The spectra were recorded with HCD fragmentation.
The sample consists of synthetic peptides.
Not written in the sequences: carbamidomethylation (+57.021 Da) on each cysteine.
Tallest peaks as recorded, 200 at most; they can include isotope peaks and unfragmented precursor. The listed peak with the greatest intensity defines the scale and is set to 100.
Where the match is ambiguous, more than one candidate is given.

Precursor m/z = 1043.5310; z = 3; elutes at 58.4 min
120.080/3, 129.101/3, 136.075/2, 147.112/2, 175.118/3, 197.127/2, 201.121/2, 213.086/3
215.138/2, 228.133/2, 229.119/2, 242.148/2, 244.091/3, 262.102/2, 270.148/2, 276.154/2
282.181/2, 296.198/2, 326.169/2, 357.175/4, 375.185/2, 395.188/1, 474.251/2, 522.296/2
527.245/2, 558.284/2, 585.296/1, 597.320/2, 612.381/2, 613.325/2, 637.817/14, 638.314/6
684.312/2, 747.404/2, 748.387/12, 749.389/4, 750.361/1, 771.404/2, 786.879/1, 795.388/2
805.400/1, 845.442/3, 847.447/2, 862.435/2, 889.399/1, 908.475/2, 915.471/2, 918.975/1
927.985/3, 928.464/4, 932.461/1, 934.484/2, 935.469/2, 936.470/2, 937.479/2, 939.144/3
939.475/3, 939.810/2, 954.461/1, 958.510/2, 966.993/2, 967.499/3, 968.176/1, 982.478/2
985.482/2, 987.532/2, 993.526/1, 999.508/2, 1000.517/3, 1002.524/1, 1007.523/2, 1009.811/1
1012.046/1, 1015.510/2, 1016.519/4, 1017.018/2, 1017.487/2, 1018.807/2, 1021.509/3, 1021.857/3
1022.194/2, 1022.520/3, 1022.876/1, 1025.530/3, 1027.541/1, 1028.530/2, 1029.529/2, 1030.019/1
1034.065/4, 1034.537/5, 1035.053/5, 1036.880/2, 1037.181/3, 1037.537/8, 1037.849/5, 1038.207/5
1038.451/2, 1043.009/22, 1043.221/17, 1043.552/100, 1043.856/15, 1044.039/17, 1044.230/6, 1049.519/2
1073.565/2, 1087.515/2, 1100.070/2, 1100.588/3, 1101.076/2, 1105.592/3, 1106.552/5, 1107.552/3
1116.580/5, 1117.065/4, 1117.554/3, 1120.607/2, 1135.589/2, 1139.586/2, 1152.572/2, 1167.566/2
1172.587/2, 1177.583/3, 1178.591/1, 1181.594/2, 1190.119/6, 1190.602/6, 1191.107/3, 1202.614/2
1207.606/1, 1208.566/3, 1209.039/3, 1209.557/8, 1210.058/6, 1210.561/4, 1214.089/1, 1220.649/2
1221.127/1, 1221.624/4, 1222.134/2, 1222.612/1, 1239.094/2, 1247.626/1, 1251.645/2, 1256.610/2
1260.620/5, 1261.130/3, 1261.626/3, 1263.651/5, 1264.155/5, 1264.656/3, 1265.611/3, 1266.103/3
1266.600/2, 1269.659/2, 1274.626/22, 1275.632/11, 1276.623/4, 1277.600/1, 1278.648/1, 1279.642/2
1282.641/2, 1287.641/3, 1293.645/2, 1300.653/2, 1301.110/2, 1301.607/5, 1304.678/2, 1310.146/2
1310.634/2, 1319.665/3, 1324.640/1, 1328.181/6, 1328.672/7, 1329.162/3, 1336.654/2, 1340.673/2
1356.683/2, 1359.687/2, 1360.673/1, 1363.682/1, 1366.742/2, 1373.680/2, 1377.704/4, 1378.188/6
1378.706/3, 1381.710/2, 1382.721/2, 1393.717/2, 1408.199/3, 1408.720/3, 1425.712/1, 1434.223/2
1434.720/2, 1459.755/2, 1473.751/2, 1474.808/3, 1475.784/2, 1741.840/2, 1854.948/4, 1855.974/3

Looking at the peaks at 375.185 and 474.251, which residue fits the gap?
Between the peaks lies a gap of 99.066, matching valine (V), for which the residue mass is 99.068.

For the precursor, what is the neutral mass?
The expression (m/z − 1.00728) × 3 evaluates to 3127.571 Da.

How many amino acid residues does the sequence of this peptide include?
Residue count: 29.

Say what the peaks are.
147.112 y1+, 276.154 y2+, 522.296 y4+, 326.169 y5++, 748.387 y6+, 847.447 y7+, 934.484 y8+, 1049.519 y9+, 1106.552 y10+, 1177.583 y11+, 1274.626 y12+, 637.817 y12++, 966.993 y18++, 1016.519 y19++, 1116.580 y21++, 1190.119 y22++, 1263.651 y23++, 1328.181 y24++, 1434.223 y26++, 262.102 b3+, 375.185 b4+, 474.251 b5+, 750.361 b7+, 1854.948 b17+, 927.985 b17++, 1012.046 b19++, 1377.704 b26++, 129.101 y1-H2O+, 1256.610 y12-H2O+, 1007.523 y19-H2O++, 1181.594 y22-NH3++, 1319.665 y24-NH3++, 1425.712 y26-NH3++, 244.091 b3-H2O+, 357.175 b4-H2O+, 585.296 b6-H2O+, 1279.642 b12-H2O+, 805.400 b15-H2O++, 862.435 b16-H2O++, 918.975 b17-H2O++, 1037.537 prec-H2O+++, 1037.849 prec-NH3+++, 197.127 VP internal, 201.121 SI internal, 228.133 NI internal, 229.119 VE internal, 282.181 IPA internal, 527.245 PAGDSV internal, 120.080 imm(F), 638.314 y12++ iso1, 749.389 y6+ iso1, 967.499 y18++ iso1, 1017.018 y19++ iso1, 1107.552 y10+ iso1, 1178.591 y11+ iso1, 1264.155 y23++ iso1, 1264.656 y23++ iso2, 1275.632 y12+ iso1, 1328.672 y24++ iso1, 1329.162 y24++ iso2, 1434.720 y26++ iso1

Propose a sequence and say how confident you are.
{"SSSIVEFFSLVTRSSNIPAGDSVPEFVEK": "very strong, 99%"}

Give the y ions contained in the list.
y1, y2, y4, y5, y6, y7, y8, y9, y10, y11, y12, y18, y19, y21, y22, y23, y24 and y26.

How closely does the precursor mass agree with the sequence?
Error in ppm: -0.1 (calculated m/z 1043.5311).